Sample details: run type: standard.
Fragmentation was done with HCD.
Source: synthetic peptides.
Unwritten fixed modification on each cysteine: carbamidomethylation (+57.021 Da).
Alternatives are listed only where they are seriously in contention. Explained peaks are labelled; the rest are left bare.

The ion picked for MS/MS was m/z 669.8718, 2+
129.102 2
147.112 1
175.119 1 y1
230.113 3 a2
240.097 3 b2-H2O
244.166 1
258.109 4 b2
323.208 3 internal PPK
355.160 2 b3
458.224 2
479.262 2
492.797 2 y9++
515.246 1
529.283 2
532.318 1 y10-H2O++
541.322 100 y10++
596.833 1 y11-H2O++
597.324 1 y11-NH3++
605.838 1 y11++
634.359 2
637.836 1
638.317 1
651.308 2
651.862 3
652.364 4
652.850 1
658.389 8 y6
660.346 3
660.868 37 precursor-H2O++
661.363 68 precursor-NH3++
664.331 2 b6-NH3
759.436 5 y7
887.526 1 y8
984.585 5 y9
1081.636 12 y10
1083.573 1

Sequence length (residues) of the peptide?
The peptide is 12 residues long.

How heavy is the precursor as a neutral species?
Evaluating 2 × (m/z − 1.00728) gives 1337.729 Da.

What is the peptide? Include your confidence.
QEPPKTPVSSLR
Estimated confidence: very strong, 99%

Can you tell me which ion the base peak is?
What appears at m/z 541.322 is y10++, namely the last 10 residues (PPKTPVSSLR), charge 2+.

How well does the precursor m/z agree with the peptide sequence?
Calculated m/z 669.8724 implies an error of -0.9 ppm.

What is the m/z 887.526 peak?
Peak at m/z 887.526, assigned y8: the last 8 residues (KTPVSSLR), charge 1+.

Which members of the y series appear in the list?
y1, y6, y7, y8, y9, y10 and y11.